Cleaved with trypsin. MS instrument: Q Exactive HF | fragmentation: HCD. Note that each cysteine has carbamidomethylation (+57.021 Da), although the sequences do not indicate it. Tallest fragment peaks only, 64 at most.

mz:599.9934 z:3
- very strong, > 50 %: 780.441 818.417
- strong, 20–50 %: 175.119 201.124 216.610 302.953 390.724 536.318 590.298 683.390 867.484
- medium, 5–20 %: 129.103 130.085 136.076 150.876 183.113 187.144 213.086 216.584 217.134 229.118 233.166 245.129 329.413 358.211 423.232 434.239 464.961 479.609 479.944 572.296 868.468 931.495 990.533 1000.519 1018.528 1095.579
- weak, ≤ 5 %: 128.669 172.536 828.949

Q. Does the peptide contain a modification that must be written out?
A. The answer is no.

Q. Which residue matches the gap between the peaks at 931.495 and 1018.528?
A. The distance between the peaks is 87.033, which fits the residue mass of serine (S), 87.032.

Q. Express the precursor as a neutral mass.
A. In daltons, 1796.958, from (m/z − 1.00728) × 3.

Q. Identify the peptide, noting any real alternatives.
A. GRFQTIDLSPFLFTR
Estimated probability: 0.99

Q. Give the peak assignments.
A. 175.119 (y1), 183.113 (internal LS-18), 201.124 (internal LS), 229.118 (internal ID), 245.129 (b4(2+)), 358.211 (internal PFL), 390.724 (y6(2+)), 423.232 (y3), 434.239 (y7(2+)), 536.318 (y4), 572.296 (b5-18), 590.298 (b5), 683.390 (y5), 780.441 (y6), 818.417 (b7), 867.484 (y7), 931.495 (b8), 990.533 (a9), 1000.519 (b9-18), 1018.528 (b9), 1095.579 (y9)

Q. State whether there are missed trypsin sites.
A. Uncut after R2; total 1.

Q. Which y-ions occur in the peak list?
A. y1, y3, y4, y5, y6, y7 and y9.

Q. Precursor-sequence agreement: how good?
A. The expected m/z is 599.9931, making the error +0.6 ppm.

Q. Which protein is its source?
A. FAD-dependent oxidoreductase domain-containing protein 1 (FOXRED1, Q96CU9), residues 459 to 473.